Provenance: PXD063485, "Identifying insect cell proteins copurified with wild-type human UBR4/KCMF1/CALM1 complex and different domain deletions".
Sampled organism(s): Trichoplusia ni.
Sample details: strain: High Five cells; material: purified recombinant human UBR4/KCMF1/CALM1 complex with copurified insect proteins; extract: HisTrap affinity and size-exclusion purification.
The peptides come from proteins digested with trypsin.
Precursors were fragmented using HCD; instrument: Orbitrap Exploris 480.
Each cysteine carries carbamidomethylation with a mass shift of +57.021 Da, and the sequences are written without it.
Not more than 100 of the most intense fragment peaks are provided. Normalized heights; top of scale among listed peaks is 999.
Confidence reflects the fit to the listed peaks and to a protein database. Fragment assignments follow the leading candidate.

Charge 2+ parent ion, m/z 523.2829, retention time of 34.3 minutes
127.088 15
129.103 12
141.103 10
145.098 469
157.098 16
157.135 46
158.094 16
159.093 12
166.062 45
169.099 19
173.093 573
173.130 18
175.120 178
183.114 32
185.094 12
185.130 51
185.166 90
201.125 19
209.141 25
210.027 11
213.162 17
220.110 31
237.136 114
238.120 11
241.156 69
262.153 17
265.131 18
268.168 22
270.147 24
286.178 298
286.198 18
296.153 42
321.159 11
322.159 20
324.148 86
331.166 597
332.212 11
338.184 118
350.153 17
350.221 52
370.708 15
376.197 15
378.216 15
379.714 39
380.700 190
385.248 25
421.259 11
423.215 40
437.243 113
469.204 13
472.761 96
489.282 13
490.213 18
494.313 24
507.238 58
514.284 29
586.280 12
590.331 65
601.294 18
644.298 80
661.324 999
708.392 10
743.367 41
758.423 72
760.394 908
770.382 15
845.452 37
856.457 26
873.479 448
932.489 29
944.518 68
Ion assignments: y1 (175.120); y2 (338.184); y4 (661.324); y4++ (331.166); y5 (760.394); y5++ (380.700); y6 (873.479); y6++ (437.243); y7 (944.518); y7++ (472.761); b2 (173.093); b3 (286.178); b4 (385.248); b6 (708.392); y1-NH3 (158.094); y2-NH3 (321.159); y3-NH3 (507.238); y4-NH3 (644.298); y5-NH3 (743.367); y6-NH3 (856.457); b3-H2O (268.168); a2 (145.098); precursor-H2O++ (514.284); internal-AI-CO (157.135); internal-AI (185.130); internal-IV-CO (185.166); internal-VH-CO (209.141); internal-IV (213.162); internal-VH (237.136); internal-HW-CO (296.153); internal-WY-CO (322.159); internal-HW (324.148); internal-WY (350.153); internal-IVH (350.221); internal-AIVH (421.259); internal-VHW (423.215); internal-VHWY (586.280); imm(W) (159.093)
Ranked matches:
1) TAIVHWYR | 99%
Mods: none
Chemical formula: C50H72N14O11
Monoisotopic mass: 1044.5505 Da
Matched intensity: 88%
Bond coverage: 6 of 7
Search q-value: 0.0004
From protein: (E3-independent) E2 ubiquitin-conjugating enzyme (LOC113508721, A0A7E5X590)
Position in protein: 580-587
Stretches of unproven order: H5-W6